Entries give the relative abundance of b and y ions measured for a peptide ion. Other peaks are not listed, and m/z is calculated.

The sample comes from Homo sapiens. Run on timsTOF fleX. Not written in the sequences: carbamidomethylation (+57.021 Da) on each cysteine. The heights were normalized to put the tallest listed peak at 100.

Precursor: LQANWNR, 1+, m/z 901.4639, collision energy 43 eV
475.241 60 y3
589.284 70 y4
613.309 45 b5
660.321 100 y5
788.380 10 y6

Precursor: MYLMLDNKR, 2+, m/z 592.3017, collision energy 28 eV
295.111 98 b2
408.195 38 b3
532.284 85 y4
645.368 69 y5
776.408 100 y6
889.492 56 y7
1052.556 12 y8

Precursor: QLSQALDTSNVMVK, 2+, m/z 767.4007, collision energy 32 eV
242.150 65 b2
246.181 29 y2
329.182 62 b3
377.222 89 y3
457.241 49 b4
476.290 62 y4
528.278 67 b5
590.333 58 y5
641.362 54 b6
677.365 71 y6
756.389 28 b7
778.413 100 y7
857.436 24 b8
893.440 87 y8
944.468 51 b9
1006.524 47 y9
1077.561 53 y10
1157.580 39 b11
1205.620 27 y11
1292.651 9 y12

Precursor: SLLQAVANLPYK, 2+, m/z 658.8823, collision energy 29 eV
314.207 5 b3
407.229 32 y3
442.266 52 b4
513.303 20 b5
520.313 30 y4
612.372 17 b6
634.356 30 y5
683.409 33 b7
705.393 20 y6
804.461 17 y7
875.499 100 y8
910.536 28 b9
1003.557 22 y9
1116.641 5 y10

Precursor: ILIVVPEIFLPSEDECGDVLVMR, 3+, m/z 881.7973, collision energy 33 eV
306.159 58 y2
340.259 56 b3
439.328 47 b4
518.312 55 y4
661.789 65 y11 2+
705.305 82 y12 2+
753.832 84 y13 2+
810.374 59 y14 2+
877.576 100 b8
949.459 17 y8
1024.644 49 b9
1078.502 33 y9
1137.728 34 b10